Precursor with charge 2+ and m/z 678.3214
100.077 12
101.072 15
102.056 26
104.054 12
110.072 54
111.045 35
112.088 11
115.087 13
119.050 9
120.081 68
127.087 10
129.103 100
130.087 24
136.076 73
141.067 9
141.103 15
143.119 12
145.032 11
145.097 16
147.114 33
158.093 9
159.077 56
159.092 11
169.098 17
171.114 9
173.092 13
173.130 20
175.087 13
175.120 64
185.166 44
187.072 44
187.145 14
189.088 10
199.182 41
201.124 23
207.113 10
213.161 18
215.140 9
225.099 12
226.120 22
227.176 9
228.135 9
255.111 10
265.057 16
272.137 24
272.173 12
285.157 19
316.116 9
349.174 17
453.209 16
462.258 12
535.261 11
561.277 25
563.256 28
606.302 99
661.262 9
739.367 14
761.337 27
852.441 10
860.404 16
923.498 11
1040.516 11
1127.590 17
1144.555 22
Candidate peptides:
  DAESTLNYLSDK - 99%
Molecular formula: C57H90N14O24
Calculated monoisotopic mass: 1354.6252 Da
Error: +2.2 ppm
Intensity explained: 28%
Backbone bonds with an ion: 6 of 11
Precursor neutral mass: 1354.628 Da
Order not fixed by the main ion series: D1-A2, S4-L6, N7-Y8, S10-D11
Labelled peaks:
y1-18	129.103
immonium Y	136.076
a2	159.077
b2	187.072
y1	147.114
immonium E	102.056
y1-17	130.087
y3	349.174
y6	739.367
y4	462.258
b3	316.116

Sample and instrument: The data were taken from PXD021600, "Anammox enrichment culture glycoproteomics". Species in the dataset: Candidatus Kuenenia stuttgartensis and Candidatus Brocadia sapporoensis. Sample conditions: material: enrichment culture biomass. The digest was prepared with trypsin. MS/MS on Q Exactive, fragmentation by HCD.